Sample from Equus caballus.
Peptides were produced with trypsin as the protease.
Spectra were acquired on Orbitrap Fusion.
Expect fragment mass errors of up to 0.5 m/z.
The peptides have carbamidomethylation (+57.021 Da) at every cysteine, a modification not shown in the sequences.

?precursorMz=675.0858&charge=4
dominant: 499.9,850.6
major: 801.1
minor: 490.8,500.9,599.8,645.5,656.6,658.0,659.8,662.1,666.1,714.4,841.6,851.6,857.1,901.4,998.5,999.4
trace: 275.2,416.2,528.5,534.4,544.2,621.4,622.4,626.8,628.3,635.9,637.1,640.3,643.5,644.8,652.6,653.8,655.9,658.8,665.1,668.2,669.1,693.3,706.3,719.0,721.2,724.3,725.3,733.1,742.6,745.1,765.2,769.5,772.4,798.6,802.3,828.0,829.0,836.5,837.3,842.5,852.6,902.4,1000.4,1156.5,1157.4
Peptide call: SEAQKPSEKGEVGSEGVPPAAEEEKK
Estimated probability: 0.99
Modifications: none | Theoretical neutral mass: 2696.3141 Da | Precursor error: +0.0 ppm | Matched intensity: 55% | Cleavages seen: 9 of 25 | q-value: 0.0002 | From protein: Hypoxia up-regulated protein 1 (HYOU1, A0A9L0R567) | Location: 670-695 | Order not fixed by the main ion series: S1-K5, P6-V12, G13-E15, P19-A20
Peak assignments: 275.2 = y2 | 499.9 = y9²⁺ | 544.2 = b5 | 662.1 = y5 | 714.4 = y14²⁺ | 733.1 = y6 | 772.4 = b15²⁺ | 801.1 = b16²⁺ | 841.6 = b17-H2O²⁺ or b17-NH3²⁺ | 850.6 = b17²⁺ | 901.4 = y8 | 902.4 = y8 M+1 | 998.5 = y9 | 999.4 = y9 M+1